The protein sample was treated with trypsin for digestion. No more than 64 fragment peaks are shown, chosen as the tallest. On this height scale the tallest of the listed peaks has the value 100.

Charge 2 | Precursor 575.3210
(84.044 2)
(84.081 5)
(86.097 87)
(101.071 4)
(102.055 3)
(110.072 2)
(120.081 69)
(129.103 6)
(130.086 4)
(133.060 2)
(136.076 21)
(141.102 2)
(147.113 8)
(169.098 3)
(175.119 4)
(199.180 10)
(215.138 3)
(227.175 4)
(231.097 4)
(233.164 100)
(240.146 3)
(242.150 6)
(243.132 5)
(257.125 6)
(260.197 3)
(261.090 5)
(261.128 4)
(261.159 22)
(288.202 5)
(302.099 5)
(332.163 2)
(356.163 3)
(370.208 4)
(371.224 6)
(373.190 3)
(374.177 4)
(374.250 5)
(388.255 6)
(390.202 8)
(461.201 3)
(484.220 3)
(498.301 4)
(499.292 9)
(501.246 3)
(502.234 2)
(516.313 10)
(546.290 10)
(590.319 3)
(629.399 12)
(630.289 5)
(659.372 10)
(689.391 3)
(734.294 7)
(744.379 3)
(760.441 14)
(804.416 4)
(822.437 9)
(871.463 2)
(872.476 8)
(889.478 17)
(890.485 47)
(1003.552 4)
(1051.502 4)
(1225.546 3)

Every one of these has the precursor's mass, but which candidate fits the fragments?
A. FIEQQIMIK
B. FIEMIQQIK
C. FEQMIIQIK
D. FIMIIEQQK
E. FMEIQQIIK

FIEMIQQIK, labeled B.

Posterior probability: 99%
Fragment annotation: 233.164 (a2), 86.097 (L/I immonium), 120.081 (F immonium), 261.159 (b2), 889.478 (y7), 760.441 (y6), 629.399 (y5), 516.313 (y4), 499.292 (y4-NH3), 390.202 (b3), 147.113 (y1), 388.255 (y3), 257.125 (int QQ), 242.150 (int IQ), 129.103 (y1-H2O), 261.090 (int EM), 243.132 (int IE), 84.081 (K-NH3 immonium), 498.301 (y4-H2O), 374.177 (int IEM), 370.208 (int IQQ), 130.086 (y1-NH3), 101.071 (Q immonium), 215.138 (int IE-CO), 373.190 (int MIQ), 356.163 (int IEM-H2O), 260.197 (y2), 501.246 (int MIQQ), 744.379 (b6-H2O), 102.055 (E immonium), 84.044 (E-H2O immonium), 502.234 (int EMIQ), 871.463 (y7-H2O)